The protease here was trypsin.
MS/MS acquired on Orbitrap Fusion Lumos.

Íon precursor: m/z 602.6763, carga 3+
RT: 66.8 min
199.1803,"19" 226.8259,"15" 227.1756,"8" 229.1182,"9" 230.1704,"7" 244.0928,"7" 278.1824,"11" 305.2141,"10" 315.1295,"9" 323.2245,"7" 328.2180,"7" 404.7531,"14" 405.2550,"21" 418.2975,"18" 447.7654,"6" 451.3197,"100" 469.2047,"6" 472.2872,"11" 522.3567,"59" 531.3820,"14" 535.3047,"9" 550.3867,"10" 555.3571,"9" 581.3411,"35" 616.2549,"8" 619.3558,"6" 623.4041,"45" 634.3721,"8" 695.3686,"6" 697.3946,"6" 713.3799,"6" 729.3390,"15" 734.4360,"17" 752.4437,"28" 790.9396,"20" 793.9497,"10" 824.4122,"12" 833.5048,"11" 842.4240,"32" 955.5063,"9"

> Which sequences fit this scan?
LIDQATAEIVETAK[TMTpro] - 0.99

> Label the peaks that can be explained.
- a2, 199.1803
- b2, 227.1756
- internal ID, 229.1182
- internal DQ, 244.0928
- tag ion, 305.2141
- internal DQA, 315.1295
- y1, 451.3197
- y2, 522.3567
- y3, 623.4041
- b7-H2O, 695.3686
- b7, 713.3799
- y4-H2O, 734.4360
- y4, 752.4437
- b8-H2O, 824.4122
- y5-H2O, 833.5048
- b8, 842.4240
- b9, 955.5063

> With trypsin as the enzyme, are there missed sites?
Count: 0.